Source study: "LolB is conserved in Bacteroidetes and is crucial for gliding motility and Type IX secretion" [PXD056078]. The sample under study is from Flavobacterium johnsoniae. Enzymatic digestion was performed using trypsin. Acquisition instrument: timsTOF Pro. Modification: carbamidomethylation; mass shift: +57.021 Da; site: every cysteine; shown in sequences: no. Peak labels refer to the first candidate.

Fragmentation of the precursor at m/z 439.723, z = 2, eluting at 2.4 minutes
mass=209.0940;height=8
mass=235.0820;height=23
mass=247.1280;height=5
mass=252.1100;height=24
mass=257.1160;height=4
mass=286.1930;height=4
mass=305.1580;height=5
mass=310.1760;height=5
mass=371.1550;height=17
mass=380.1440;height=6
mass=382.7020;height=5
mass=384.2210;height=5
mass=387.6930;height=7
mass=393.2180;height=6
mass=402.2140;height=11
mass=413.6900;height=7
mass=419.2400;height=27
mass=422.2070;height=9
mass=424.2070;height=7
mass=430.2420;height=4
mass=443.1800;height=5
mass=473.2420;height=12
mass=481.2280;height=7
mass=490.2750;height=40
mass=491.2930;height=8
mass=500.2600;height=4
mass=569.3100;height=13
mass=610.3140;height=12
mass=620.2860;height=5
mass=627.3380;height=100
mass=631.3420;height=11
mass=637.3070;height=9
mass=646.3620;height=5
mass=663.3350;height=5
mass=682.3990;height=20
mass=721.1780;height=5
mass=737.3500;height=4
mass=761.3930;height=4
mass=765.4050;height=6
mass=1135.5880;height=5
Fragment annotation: y3 +PFR 419.2400 | y4 +A 490.2750 | y5 +H 627.3380 | y6(2+) +H 382.7020 | b2 +NH 252.1100 | y2-NH3 305.1580 | y3-NH3 402.2140 | y5-NH3 610.3140 | b2-NH3 235.0820 | b3-H2O 371.1550 | b4-NH3 443.1800
Proposed sequence: NHHAPFR
Assignment confidence: 0.99
Not ruled out: none close
Modifications: none | Molecular formula: C39H55N15O9 | Monoisotopic mass: 877.4307 Da | Cleavages seen: 4 of 6 | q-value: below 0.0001 | Protein: Polyphosphate kinase (ppk, A0A1M5IBI1) | Taxon: Flavobacterium johnsoniae | Measured neutral mass: 877.431 Da | Stretches of unproven order: P5-R7